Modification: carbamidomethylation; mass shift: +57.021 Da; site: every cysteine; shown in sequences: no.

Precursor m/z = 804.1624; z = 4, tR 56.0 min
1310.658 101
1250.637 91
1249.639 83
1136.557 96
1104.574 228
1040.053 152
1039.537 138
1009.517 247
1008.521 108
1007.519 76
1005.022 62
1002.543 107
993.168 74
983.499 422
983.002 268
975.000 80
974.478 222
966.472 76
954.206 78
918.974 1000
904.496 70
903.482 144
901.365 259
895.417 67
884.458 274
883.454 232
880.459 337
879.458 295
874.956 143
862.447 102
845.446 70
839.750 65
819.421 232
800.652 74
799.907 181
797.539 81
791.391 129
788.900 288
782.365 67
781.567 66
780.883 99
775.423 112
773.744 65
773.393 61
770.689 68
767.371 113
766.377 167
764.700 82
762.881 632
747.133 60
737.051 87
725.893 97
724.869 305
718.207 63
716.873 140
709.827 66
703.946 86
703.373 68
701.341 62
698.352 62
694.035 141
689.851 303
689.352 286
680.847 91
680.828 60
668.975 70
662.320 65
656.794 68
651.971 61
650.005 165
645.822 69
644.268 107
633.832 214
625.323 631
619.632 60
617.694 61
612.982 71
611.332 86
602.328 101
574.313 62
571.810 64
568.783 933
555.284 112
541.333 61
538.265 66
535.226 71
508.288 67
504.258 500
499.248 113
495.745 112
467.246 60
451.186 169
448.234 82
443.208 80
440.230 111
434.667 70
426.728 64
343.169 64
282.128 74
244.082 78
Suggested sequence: KLHEEEIQELQAQIQEQHVQIDVDVSK, probability 99%
Elemental formula: C138H225N39O49; Intensity explained: 58%; Bonds covered: 14 of 26; Protein match: Vimentin (VIM, P08670); Location: 236-262; Taxon: Homo sapiens; Order not fixed by the main ion series: K1-E4, Q15-H18, I21-V23, D24-K27
Identified fragments: 448.234 y4 | 775.423 y7 | 903.482 y8 | 1002.543 y9 | 762.881 y13^2 | 819.421 y14^2 | 883.454 y15^2 | 918.974 y16^2 | 612.982 y16^3 | 983.002 y17^2 | 1039.537 y18^2 | 508.288 b4 | 766.377 b6 | 879.458 b7 | 440.230 b7^2 | 1007.519 b8 | 504.258 b8^2 | 1136.557 b9 | 568.783 b9^2 | 1249.639 b10 | 625.323 b10^2 | 689.352 b11^2 | 724.869 b12^2 | 788.900 b13^2 | 845.446 b14^2 | 1250.637 y11-NH3 | 689.851 y12-H2O^2 | 874.956 y15-NH3^2 | 974.478 y17-NH3^2 | 862.447 b7-NH3 | 495.745 b8-NH3^2 | 680.847 b11-NH3^2 | 799.907 parent-NH3^4 | 499.248 internal QELQ | 983.499 y17^2+i

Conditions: Taxon: Homo sapiens. Sample conditions: material: esophagogastric junction tissue. Digest: trypsin. Spectrometer: autoflex.